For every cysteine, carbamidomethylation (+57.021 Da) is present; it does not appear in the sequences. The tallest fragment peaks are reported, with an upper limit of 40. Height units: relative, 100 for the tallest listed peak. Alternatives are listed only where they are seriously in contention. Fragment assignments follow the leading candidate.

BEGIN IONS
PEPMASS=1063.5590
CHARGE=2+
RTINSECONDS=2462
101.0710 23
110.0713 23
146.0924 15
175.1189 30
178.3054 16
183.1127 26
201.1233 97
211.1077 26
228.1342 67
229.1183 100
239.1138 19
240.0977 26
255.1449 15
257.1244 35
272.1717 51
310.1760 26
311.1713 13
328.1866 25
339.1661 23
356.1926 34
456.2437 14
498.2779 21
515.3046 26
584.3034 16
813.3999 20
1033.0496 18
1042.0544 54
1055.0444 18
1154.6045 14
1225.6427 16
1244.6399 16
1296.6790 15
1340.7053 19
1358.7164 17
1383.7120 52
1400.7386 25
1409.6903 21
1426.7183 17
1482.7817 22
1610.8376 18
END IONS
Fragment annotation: none made
Proposed peptide: no confident match
Precursor neutral mass: 2125.103 Da

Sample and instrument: Source organism: Scylla paramamosain. The digesting enzyme was trypsin. Data were collected with HCD fragmentation on Orbitrap Fusion Lumos.